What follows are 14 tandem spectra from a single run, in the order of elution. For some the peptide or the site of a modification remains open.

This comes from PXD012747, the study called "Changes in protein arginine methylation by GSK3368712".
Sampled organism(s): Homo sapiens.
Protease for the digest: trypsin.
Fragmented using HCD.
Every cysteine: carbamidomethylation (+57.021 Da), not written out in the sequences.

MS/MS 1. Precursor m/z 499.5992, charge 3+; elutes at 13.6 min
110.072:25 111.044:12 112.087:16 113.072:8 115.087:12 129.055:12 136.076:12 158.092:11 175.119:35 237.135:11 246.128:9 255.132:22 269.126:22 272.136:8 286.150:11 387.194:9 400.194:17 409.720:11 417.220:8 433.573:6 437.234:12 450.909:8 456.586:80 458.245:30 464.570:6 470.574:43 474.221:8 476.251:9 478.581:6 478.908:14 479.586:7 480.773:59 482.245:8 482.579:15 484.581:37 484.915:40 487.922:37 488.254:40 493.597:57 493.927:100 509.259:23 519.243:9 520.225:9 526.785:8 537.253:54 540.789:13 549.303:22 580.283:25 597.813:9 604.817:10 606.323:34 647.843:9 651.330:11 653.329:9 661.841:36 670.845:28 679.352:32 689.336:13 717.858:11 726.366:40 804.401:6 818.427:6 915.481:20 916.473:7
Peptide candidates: {"ERNHPR[Dimethyl]VYQNR": 0.90}
Fragment matches: p-NH3^3 at 493.927 | y10^3 at 456.586 | y7^2 at 480.773 | p-H2O^3 at 493.597 | b4 at 537.253 | b10^2 at 661.841 | y1 at 175.119 | y9^2 at 606.323 | y5 at 679.352 | y4 at 580.283 | imm(H) at 110.072 | a4 at 509.259 | y8^2 at 549.303 | b3 at 400.194 | imm(R-NH3) at 112.087 | b8^2 at 540.789 | imm(Y) at 136.076 | y1-NH3 at 158.092 | b2 at 286.150 | b6^2 at 409.720 | b9^2 at 604.817 | b10-NH3^2 at 653.329 | y9-NH3^2 at 597.813 | b4-NH3 at 520.225 | b4-H2O at 519.243 | y3 at 417.220 | y2-NH3 at 272.136

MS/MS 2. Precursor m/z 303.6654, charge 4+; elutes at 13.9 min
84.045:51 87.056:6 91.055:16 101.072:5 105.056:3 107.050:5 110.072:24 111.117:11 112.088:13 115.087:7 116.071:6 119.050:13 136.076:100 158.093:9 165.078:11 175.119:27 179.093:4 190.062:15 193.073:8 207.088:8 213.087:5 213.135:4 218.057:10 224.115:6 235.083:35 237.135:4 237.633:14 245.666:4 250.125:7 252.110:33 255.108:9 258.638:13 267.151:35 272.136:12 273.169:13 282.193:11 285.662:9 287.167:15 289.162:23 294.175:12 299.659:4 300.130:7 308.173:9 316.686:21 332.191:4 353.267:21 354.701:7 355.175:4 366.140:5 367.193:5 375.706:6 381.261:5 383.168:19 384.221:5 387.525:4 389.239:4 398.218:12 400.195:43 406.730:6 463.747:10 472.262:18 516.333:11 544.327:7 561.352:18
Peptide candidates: {"NHPR[Dimethyl]VYQNR": 0.85}
Fragment matches: imm(Y) at 136.076 | imm(Q-NH3) at 84.045 | y3-NH3 at 400.195 | b4^2 at 267.151 | b2-NH3 at 235.083 | b2 at 252.110 | y1 at 175.119 | imm(H) at 110.072 | y2 at 289.162 | b5^2 at 316.686 | y7-NH3^2 at 472.262 | imm(R-NH3) at 112.088 | b4-NH3^2 at 258.638 | y2-NH3 at 272.136 | b6^2 at 398.218 | internal PR[Dimethyl] at 282.193 | y1-NH3 at 158.093 | b5-NH3^2 at 308.173 | internal PR[Dimethyl]VY at 544.327 | a2 at 224.115 | a1 at 87.056 | internal PR[Dimethyl]V at 381.261 | imm(Q) at 101.072

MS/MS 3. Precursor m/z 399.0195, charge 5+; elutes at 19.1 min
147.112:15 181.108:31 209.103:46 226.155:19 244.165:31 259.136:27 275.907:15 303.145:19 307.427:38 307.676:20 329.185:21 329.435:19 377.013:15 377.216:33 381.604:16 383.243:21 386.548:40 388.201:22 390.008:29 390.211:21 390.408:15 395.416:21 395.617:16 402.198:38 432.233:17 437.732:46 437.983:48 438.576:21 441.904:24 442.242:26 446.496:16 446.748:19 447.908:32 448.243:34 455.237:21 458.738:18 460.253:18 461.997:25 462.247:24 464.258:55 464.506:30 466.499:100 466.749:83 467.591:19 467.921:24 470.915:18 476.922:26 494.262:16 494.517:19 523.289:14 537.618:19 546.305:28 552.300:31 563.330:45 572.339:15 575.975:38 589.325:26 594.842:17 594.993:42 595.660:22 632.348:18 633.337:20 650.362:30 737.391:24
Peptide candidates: {"HASER[Dimethyl]GHLR[Dimethyl]GPSSYRPK": 0.80}
Fragment matches: b2 at 209.103 | y4 at 563.330 | y15^3 at 594.993 | b10^3 at 386.548 | b7^2 at 402.198 | b12^3 M+1 at 448.243 | b12^3 at 447.908 | y2 at 244.165 | a2 at 181.108 | y5 at 650.362 | y4-NH3 at 546.305 | b13^3 at 476.922 | y6 at 737.391 | p-H2O^5 at 395.416 | y3-NH3 at 383.243 | y5-NH3 at 633.337 | y2-H2O at 226.155 | b8^2 at 458.738 | y5-H2O at 632.348 | y10^2 at 594.842 | p-NH3^5 at 395.617 | y1 at 147.112

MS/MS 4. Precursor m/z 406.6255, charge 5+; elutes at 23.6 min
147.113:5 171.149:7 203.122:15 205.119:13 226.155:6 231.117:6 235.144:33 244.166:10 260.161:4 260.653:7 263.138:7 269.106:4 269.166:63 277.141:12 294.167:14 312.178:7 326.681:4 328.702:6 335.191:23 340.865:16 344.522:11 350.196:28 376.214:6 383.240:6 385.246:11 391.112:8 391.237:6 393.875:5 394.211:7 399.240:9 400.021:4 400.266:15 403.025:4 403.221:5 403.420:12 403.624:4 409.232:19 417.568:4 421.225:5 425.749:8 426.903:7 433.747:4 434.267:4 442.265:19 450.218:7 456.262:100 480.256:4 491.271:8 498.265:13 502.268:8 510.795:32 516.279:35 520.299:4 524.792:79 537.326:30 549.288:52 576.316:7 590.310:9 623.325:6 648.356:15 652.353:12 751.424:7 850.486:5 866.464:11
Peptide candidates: {"GGR[Dimethyl]GR[Dimethyl]GSLNHMVVDHRPK": 0.80}
Fragment matches: b9^2 at 456.262 | b10^2 at 524.792 | y4^2 at 269.166 | b10-NH3^2 at 516.279 | y4 at 537.326 | b10^3 at 350.196 | y3 at 400.266 | internal MV-CO at 203.122 | internal HR at 294.167 | b14^3 at 498.265 | y5 at 652.353 | y2 at 244.166 | b8^2 at 399.240 | b11^2 at 590.310 | y7^2 at 425.749 | y8^2 at 491.271 | y4-NH3^2 at 260.653 | y6 at 751.424 | b11^3 M+1 at 394.211 | b12^3 at 426.903 | y3-NH3 at 383.240 | y6^2 at 376.214 | y2-H2O at 226.155 | internal MV at 231.117 | y1 at 147.113 | b11^3 at 393.875 | y7 at 850.486 | p-NH3^5 at 403.221 | y4-NH3 at 520.299 | internal HM at 269.106 | p-H2O^5 at 403.025 | y5^2 at 326.681

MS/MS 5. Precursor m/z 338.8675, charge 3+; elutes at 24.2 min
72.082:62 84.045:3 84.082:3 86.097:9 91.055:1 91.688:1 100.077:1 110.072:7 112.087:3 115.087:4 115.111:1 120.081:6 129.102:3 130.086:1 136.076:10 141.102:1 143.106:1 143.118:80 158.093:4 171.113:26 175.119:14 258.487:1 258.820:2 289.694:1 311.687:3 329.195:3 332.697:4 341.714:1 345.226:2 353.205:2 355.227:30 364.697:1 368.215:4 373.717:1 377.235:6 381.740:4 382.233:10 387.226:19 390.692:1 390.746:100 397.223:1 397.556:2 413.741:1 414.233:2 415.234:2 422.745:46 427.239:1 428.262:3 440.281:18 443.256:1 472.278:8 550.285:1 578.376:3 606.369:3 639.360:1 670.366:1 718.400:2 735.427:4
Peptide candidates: {"AVAPR[Dimethyl]M[Oxidation]GLR": 0.85}
Fragment matches: y7-CH4SO^2 at 390.746 | a2 at 143.118 | imm(V) at 72.082 | y7^2 at 422.745 | y6-CH4SO^2 at 355.227 | b2 at 171.113 | y6^2 at 387.226 | y8-CH4SO^2 at 440.281 | y1 at 175.119 | imm(L/I) at 86.097 | y8^2 at 472.278 | y1-NH3 at 158.093 | imm(R-NH3) at 112.087 | y4-CH4SO at 428.262 | b6-CH4SO at 606.369 | y7-NH3^2 at 414.233 | y3 at 345.226 | b6 at 670.366 | y6^3 at 258.487

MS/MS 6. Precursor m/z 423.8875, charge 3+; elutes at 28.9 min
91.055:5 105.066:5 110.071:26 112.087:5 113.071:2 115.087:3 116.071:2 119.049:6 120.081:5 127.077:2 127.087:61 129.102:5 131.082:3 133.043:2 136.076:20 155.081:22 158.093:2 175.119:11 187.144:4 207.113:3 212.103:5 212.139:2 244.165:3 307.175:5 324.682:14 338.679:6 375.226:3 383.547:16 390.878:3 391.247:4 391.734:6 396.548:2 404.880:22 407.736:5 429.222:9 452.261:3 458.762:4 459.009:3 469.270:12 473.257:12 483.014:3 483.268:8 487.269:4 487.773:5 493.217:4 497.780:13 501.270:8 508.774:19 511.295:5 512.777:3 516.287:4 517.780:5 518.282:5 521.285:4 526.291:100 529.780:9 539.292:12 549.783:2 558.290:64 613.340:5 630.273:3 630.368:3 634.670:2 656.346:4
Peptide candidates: {"GPGGPR[Dimethyl]GGLGGGM[Oxidation]R": 0.35}
Fragment matches: y12-CH4SO^2 at 526.291 | y12^2 at 558.290 | a2 at 127.087 | b2 at 155.081 | y13^3 at 404.880 | y11-CH4SO^2 at 497.780 | y10-CH4SO^2 at 469.270 | y1 at 175.119 | y5-CH4SO at 429.222 | y11^2 at 529.780 | y10^2 at 501.270 | imm(R-NH3) at 112.087 | b3 at 212.103 | y5 at 493.217 | y8-CH4SO at 656.346 | y12-NH3^2 at 549.783 | y1-NH3 at 158.093

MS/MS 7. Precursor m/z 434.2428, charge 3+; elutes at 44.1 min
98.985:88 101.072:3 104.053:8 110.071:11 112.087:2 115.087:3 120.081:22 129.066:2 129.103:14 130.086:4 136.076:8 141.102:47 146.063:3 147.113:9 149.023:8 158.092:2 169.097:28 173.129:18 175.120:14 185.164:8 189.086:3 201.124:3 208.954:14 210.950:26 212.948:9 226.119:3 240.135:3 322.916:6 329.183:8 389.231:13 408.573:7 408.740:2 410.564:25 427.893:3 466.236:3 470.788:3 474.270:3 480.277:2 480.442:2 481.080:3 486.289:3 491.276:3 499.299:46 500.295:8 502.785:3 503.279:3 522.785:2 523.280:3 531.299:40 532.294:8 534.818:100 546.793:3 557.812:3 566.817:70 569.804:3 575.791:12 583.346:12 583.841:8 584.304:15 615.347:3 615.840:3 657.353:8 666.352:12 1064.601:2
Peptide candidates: {"APAGGSLGR[Dimethyl]ALM[Oxidation]R": 0.80}
Fragment matches: y11-CH4SO^2 at 534.818 | y11^2 at 566.817 | a2 at 141.102 | y10-CH4SO^2 at 499.299 | y10^2 at 531.299 | b2 at 169.097 | y12^3 at 410.564 | y1 at 175.120 | y12-CH4SO^2 at 583.346 | imm(M) at 104.053 | y9^2 at 502.785 | internal PAG at 226.119 | b3 at 240.135 | y9-CH4SO^2 at 470.788 | y12^2 at 615.347 | y8^2 at 474.270 | y11-H2O^2 at 557.812 | y10-NH3^2 at 522.785 | y1-NH3 at 158.092 | imm(R-NH3) at 112.087

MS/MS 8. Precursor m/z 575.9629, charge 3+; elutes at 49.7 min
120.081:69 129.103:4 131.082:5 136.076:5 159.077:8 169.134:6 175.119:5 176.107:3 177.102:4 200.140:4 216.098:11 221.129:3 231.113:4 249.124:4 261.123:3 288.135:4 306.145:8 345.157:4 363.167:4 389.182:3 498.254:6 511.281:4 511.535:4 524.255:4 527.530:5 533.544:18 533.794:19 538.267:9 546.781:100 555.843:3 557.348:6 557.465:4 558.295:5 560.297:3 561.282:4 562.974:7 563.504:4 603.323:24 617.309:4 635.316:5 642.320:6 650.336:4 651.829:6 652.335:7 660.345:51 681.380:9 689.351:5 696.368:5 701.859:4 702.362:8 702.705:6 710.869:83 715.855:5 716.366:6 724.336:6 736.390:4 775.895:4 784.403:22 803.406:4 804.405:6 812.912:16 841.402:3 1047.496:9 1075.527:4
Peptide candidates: {"TGFTNIPSR[Dimethyl]YGTNNR": 0.85}
Fragment matches: y9^2 at 546.781 | y12^2 at 710.869 | imm(F) at 120.081 | y11^2 at 660.345 | y10^2 at 603.323 | y13^2 at 784.403 | y14^2 at 812.912 | internal TN at 216.098 | y9-NH3^2 at 538.267 | b3 at 306.145 | y12-NH3^2 at 702.362 | b2 at 159.077 | y11-NH3^2 M+1 at 652.335 | y14-NH3^2 at 804.405 | y11-NH3^2 at 651.829 | y8^2 at 498.254 | y6 at 724.336 | a2 at 131.082 | imm(Y) at 136.076 | y1 at 175.119 | internal FTN at 363.167 | b3-H2O at 288.135 | y12-H2O^2 at 701.859 | internal FT at 249.124 | y13-NH3^2 at 775.895 | internal FT-H2O at 231.113 | internal FTN-H2O at 345.157 | y9-NH3 at 1075.527 | b4-H2O at 389.182 | internal FT-CO at 221.129

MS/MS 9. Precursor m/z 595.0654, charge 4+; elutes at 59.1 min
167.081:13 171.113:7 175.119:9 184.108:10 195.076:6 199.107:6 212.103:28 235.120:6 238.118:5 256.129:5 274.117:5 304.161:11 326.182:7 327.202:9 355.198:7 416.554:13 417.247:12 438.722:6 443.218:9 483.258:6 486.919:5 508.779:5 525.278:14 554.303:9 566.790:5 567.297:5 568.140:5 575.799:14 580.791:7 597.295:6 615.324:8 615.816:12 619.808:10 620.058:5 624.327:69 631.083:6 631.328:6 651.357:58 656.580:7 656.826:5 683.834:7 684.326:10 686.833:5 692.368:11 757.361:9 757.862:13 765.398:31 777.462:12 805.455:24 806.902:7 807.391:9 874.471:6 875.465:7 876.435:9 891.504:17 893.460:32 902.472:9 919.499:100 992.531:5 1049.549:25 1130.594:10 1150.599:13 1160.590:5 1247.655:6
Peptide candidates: {"STAR[Dimethyl]FTLNPNPTGVQNPHIER": 0.80}
Fragment matches: b8 at 919.499 | y11^2 at 624.327 | y5 at 651.357 | y7 at 893.460 | y6 at 765.398 | internal NP at 212.103 | y9 at 1049.549 | b7 at 805.455 | a8 at 891.504 | y9^2 at 525.278 | y10^2 at 575.799 | y10 at 1150.599 | y11^3 at 416.554 | y11-NH3^2 at 615.816 | y3 at 417.247 | a7 at 777.462 | b6 at 692.368 | y2 at 304.161 | internal NP-CO at 184.108 | b10 at 1130.594 | y7-NH3 at 876.435 | y1 at 175.119 | y4 at 554.303 | b8-NH3 at 902.472 | y11-H2O^2 at 615.324 | internal PTGV at 355.198 | internal PT-CO at 171.113 | y5^2 at 326.182 | y11 at 1247.655 | internal PT at 199.107 | internal PTGVQ at 483.258 | internal PH at 235.120 | internal PTGVQN at 597.295 | y7-NH3^2 at 438.722 | internal PTG at 256.129 | y13^3 at 486.919 | y8 at 992.531 | internal PTG-H2O at 238.118 | b9^2 at 508.779 | y10-H2O^2 M+1 at 567.297 | y10-H2O^2 at 566.790

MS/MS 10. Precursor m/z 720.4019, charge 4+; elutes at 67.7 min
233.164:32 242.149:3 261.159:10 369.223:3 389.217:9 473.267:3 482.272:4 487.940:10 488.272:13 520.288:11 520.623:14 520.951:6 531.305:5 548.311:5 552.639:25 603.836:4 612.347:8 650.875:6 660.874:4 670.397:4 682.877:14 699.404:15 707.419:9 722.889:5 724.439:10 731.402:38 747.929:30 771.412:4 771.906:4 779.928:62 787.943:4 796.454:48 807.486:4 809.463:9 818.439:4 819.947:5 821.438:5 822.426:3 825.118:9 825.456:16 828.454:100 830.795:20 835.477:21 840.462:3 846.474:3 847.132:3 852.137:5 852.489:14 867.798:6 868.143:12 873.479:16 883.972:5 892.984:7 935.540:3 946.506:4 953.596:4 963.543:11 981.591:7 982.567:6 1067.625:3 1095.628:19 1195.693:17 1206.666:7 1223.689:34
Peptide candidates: {"FIQPR[Dimethyl]PTLNQPPPPLIRPANSM[Oxidation]PPR": 0.35}
Fragment matches: y15^2 at 828.454 | y14^2 at 779.928 | y15-CH4SO^2 at 796.454 | y13^2 at 731.402 | b10 at 1223.689 | a2 at 233.164 | y14-CH4SO^2 at 747.929 | y15^3 at 552.639 | y22^3 at 830.795 | b9 at 1095.628 | a10 at 1195.693 | y23^3 at 873.479 | y13-CH4SO^2 at 699.404 | y14^3 M+1 at 520.623 | y12^2 at 682.877 | y13^3 M+1 at 488.272 | y14^3 at 520.288 | b2 at 261.159 | y13^3 at 487.940 | internal PR[Dimethyl]PTLN at 707.419 | b3 at 389.217 | b10^2 at 612.347 | b10-NH3 at 1206.666 | b8 at 981.591 | y12-CH4SO^2 at 650.875 | y15-NH3^2 at 819.947 | y16-NH3^2 at 883.972 | y13-NH3^2 at 722.889 | a8 at 953.596 | b10-NH3^2 at 603.836 | y14-NH3^2 at 771.412 | b5 at 670.397 | b11^2 at 660.874 | internal IQ at 242.149 | y3 at 369.223

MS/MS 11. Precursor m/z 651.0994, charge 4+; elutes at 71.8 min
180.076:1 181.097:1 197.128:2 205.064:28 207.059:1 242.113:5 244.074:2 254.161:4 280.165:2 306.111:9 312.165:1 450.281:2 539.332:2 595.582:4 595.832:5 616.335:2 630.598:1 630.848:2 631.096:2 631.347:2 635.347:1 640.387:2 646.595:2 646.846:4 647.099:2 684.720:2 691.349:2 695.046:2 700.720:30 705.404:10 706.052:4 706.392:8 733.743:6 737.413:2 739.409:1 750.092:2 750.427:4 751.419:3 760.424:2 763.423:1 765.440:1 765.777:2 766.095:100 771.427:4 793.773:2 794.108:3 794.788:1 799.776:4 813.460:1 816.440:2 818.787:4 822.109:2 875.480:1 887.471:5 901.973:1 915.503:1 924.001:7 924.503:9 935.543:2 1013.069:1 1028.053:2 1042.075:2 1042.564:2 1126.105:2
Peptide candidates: {"M[Oxidation]GTPVPRPPQDMGQIGVR[Dimethyl]TPLGPR": 0.25}
Fragment matches: y21^3 at 766.095 | y19^3 at 700.720 | b2 at 205.064 | y13^2 at 705.404 | b3 at 306.111 | y17^2 M+1 at 924.503 | y17^2 at 924.001 | y20^3 at 733.743 | b3-CH4SO at 242.113 | y2-H2O at 254.161 | y22^3 at 799.776 | p-NH3^4 at 646.846 | y23^3 at 818.787 | p-NH3^4 M+1 at 647.099 | y17^3 at 616.335 | internal PRPPQD at 691.349 | internal PVPR at 450.281 | p-H2O^4 at 646.595 | internal PV at 197.128 | y19-NH3^2 at 1042.075 | y5 at 539.332 | y3-NH3 at 312.165 | y16^2 at 875.480

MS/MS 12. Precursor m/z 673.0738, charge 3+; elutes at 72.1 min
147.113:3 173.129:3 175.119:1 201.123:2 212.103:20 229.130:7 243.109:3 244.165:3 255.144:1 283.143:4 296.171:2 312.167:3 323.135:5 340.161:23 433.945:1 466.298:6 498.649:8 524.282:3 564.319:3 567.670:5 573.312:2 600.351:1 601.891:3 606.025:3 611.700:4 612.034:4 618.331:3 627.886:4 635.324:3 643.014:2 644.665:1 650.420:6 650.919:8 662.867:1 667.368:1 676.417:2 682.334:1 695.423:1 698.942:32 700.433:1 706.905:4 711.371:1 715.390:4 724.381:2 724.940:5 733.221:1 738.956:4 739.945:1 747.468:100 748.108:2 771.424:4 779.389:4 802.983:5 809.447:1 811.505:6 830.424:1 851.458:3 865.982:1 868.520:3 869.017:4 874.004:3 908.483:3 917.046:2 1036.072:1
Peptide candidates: {"LAPNQPPPPLIR[Dimethyl]PALAAPR": 0.85}
Fragment matches: y14^2 at 747.468 | y13^2 at 698.942 | internal PNQ at 340.161 | internal PN at 212.103 | y12^2 M+1 at 650.919 | y12^2 at 650.420 | y15^2 at 811.505 | y15-NH3^2 at 802.983 | y17^3 M+1 at 612.034 | y16^2 M+1 at 869.017 | y14-NH3^2 at 738.956 | y17^3 at 611.700 | internal NQ at 243.109 | y11^2 at 601.891 | y16^2 at 868.520 | b5 at 524.282 | y17^2 at 917.046 | y1 at 175.119 | y2-NH3 at 255.144 | y7 at 695.423

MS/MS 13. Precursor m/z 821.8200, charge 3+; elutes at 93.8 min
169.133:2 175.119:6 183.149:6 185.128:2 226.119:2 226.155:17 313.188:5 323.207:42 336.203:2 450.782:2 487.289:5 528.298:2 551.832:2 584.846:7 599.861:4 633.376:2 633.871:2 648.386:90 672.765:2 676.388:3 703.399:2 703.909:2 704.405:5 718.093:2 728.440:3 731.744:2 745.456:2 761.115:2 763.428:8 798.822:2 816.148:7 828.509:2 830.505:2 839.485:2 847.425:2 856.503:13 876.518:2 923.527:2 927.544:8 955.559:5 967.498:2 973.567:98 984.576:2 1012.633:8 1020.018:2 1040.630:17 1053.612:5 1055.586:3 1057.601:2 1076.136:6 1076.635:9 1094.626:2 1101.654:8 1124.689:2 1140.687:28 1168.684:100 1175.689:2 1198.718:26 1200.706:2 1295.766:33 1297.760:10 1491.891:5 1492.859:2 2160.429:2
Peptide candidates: {"IAQPVR[Dimethyl]SFLQPPKPLSSLSTLR": 0.80}
Fragment matches: b10 at 1168.684 | y9 at 973.567 | y12^2 at 648.386 | internal PPK at 323.207 | y12 at 1295.766 | a10 at 1140.687 | y11 at 1198.718 | internal PK at 226.155 | b9 at 1040.630 | y19^2 M+1 at 1076.635 | y10 at 1101.654 | y7 at 763.428 | a9 at 1012.633 | b8 at 927.544 | p-NH3^3 at 816.148 | b10^2 at 584.846 | y19^2 at 1076.136 | y1 at 175.119 | b3 at 313.188 | y9^2 at 487.289 | y9-H2O at 955.559 | y11^2 at 599.861 | b2 at 185.128 | y8 at 876.518 | y13-NH3^2 at 703.909 | b11^2 M+1 at 633.871 | b11^2 at 633.376 | y21^2 at 1175.689 | internal QP at 226.119

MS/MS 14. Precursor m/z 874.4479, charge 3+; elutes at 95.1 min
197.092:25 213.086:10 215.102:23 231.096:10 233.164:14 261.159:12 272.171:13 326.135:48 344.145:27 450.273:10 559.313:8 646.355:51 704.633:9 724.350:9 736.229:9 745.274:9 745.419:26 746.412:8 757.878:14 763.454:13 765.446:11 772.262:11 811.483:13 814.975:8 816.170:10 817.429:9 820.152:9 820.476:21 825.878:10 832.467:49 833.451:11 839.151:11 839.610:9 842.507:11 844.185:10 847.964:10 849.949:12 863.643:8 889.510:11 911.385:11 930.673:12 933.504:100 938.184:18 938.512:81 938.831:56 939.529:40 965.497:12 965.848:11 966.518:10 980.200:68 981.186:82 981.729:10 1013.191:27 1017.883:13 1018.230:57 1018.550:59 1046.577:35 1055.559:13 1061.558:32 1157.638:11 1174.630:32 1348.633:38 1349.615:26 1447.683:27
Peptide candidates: {"APLPAPALEEDDEVQITSVSTSVPR": 0.90}
Fragment matches: y9 at 933.504 | y6 at 646.355 | y8 at 832.467 | internal DEV-H2O at 326.135 | b13 at 1348.633 | y10 at 1046.577 | y11 at 1174.630 | internal DEV at 344.145 | b14 at 1447.683 | y7 at 745.419 | y2 at 272.171 | y11-NH3 at 1157.638 | b5 at 450.273 | y5 at 559.313